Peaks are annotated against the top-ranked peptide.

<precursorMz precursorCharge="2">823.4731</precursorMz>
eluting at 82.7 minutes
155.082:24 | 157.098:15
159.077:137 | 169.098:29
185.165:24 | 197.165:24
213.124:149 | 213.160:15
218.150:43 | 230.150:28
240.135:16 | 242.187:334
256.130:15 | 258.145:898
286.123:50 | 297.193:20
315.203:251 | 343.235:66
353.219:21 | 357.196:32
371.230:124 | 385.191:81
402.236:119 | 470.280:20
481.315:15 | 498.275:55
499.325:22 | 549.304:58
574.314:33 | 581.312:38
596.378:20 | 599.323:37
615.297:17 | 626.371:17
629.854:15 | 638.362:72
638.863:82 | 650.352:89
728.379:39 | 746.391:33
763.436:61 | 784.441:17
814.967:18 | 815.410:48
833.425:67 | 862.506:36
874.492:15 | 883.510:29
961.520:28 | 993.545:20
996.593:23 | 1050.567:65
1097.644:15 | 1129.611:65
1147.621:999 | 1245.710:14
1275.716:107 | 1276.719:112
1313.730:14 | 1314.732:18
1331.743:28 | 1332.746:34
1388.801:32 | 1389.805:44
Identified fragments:
218.150 y(2)
315.203 y(3)
402.236 y(4)
549.304 y(5)
650.352 y(6)
763.436 y(7)
862.506 y(8)
993.545 y(9)
1050.567 y(10)
1147.621 y(11)
574.314 y(11)++
1275.716 y(12)
638.362 y(12)++
1388.801 y(13)
159.077 b(2)
258.145 b(3)
371.230 b(4)
499.325 b(5)
596.378 b(6)
784.441 b(8)
883.510 b(9)
996.593 b(10)
1097.644 b(11)
1331.743 b(13)
297.193 y(3)-H2O
1129.611 y(11)-H2O
629.854 y(12)-NH3++
240.135 b(3)-H2O
353.219 b(4)-H2O
481.315 b(5)-H2O
1313.730 b(13)-H2O
230.150 a(3)
343.235 a(4)
814.967 parent-NH3++
155.082 internal-PG
157.098 internal-GV
169.098 internal-PA
185.165 internal-VL-CO
213.160 internal-VL
242.187 internal-LK
256.130 internal-SPA
286.123 internal-PGM
385.191 internal-PGMV
498.275 internal-PGMVL
599.323 internal-PGMVLT
638.863 y(12)++ 13C
1276.719 y(12) 13C
1314.732 b(13)-H2O 13C
1332.746 b(13) 13C
1389.805 y(13) 13C
Hits:
1) TGVLKPGMVLTFSPAK | 0.99
Modifications: none; Elemental formula: C76H128N18O20S; Calculated monoisotopic mass: 1644.9273 Da; Error: +2.6 ppm; Share of listed intensity explained: 89%; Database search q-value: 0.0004; Organism: Danio rerio; Precursor neutral mass: 1644.932 Da; Specificity: one end was not made by the enzyme

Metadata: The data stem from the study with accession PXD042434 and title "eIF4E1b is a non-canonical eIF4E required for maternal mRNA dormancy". The sample is from Danio rerio. Proteins were digested with trypsin. For these spectra the fragmentation method was HCD.